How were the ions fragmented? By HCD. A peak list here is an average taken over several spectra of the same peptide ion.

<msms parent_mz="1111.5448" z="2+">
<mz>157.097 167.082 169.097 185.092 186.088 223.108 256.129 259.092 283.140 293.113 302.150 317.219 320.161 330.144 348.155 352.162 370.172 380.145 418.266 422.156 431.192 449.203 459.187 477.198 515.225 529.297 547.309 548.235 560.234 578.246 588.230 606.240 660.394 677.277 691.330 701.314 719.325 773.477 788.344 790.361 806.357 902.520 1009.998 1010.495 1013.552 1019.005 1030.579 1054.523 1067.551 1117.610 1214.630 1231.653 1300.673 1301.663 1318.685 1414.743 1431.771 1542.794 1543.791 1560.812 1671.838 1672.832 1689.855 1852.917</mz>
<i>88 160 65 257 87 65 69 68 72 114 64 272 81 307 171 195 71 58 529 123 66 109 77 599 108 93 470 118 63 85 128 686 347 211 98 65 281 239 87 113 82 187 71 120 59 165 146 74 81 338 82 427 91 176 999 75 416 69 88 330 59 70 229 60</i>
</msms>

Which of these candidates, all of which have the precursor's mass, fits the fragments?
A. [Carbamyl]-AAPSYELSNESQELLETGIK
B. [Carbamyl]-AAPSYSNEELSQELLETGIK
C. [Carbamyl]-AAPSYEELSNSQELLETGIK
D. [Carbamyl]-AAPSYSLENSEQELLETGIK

[Carbamyl]-AAPSYEELSNSQELLETGIK, labeled C. Match counts for b and y ions: 16 for A, 15 for B, 19 for C and 14 for D.

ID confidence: confident
Peak annotations: 157.097 int PS-CO, 167.082 int PS-H2O, 169.097 int AP, 185.092 int PS, 186.088 b2, 256.129 int APS, 259.092 int EE, 283.140 b3, 293.113 int YE, 317.219 y3, 330.144 int NSQ, 348.155 int PSY, 352.162 b4-H2O, 370.172 b4, 380.145 int SYE, 418.266 y4, 422.156 int YEE, 459.187 int NSQE, 477.198 int PSYE, 515.225 b5-H2O, 529.297 y5-H2O, 547.309 y5, 606.240 int PSYEE, 660.394 y6, 719.325 int PSYEEL, 773.477 y7, 902.520 y8, 1009.998 y18-H2O(2+), 1010.495 y18-NH3(2+), 1013.552 y9-NH3, 1019.005 y18(2+), 1030.579 y9, 1054.523 y19(2+), 1117.610 y10, 1214.630 y11-NH3, 1231.653 y11, 1300.673 y12-H2O, 1301.663 y12-NH3, 1318.685 y12, 1414.743 y13-NH3, 1431.771 y13, 1542.794 y14-H2O, 1543.791 y14-NH3, 1560.812 y14, 1671.838 y15-H2O, 1672.832 y15-NH3, 1689.855 y15, 1852.917 y16